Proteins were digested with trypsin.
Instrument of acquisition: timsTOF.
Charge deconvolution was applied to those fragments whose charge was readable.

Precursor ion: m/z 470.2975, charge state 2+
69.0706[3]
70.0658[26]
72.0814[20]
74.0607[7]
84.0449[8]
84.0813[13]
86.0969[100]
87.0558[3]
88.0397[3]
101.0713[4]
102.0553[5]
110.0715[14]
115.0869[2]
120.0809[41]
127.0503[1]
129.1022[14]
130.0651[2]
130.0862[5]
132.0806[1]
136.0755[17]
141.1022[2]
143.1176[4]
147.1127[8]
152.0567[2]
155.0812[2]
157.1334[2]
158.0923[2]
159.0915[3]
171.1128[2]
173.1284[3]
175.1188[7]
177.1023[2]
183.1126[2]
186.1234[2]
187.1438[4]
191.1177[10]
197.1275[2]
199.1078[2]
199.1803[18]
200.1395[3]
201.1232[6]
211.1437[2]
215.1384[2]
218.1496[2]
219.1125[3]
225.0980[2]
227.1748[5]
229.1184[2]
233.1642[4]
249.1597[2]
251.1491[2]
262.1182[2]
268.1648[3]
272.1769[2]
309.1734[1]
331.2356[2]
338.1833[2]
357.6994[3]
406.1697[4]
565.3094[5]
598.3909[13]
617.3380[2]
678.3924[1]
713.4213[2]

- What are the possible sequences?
  LLDPGIIAK
Conf.: very high

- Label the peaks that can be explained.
  147.1127 → y1
218.1496 → y2
331.2356 → y3
598.3909 → y6
713.4213 → y7
227.1748 → b2
129.1022 → y1-H2O
130.0862 → y1-NH3
200.1395 → y2-H2O
201.1232 → y2-NH3
199.1803 → a2
143.1176 → internal GI-CO
155.0812 → internal PG
171.1128 → internal GI
229.1184 → internal LD
268.1648 → internal PGI
70.0658 → P immonium
84.0813 → K-NH3 immonium
86.0969 → L/I immonium
88.0397 → D immonium

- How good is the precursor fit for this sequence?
  The mass error is +0.4 ppm, as the calculated m/z is 470.2973.

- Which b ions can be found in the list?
  b2.

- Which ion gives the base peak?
  The peak at m/z 86.0969 belongs to L/I immonium, i.e. the immonium ion of leucine or isoleucine.